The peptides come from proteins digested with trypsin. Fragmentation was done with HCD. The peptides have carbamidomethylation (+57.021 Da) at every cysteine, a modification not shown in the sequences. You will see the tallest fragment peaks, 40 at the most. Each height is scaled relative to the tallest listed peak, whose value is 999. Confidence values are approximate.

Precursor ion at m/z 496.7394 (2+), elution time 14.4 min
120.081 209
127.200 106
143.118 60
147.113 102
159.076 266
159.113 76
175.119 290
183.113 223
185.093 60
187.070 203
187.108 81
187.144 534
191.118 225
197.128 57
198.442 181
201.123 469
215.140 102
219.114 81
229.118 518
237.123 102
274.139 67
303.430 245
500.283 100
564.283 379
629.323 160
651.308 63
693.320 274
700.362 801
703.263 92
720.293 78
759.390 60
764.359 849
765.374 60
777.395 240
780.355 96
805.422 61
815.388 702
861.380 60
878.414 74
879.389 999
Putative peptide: IDAEEM(+15.99)IR - toss-up; else LDAEEM(+15.99)LR - toss-up
Leucine and isoleucine cannot be told apart here.
Fragment matches (first sequence): 159.08 is int(DA-28) | 175.12 is y1 | 187.07 is int(DA) | 201.12 is a2 | 229.12 is b2 | 500.28 is y4-64 | 564.28 is y4 | 629.32 is y5-64 | 693.32 is y5 | 700.36 is y6-64 | 764.36 is y6 | 815.39 is y7-64 | 861.38 is y7-18 | 879.39 is y7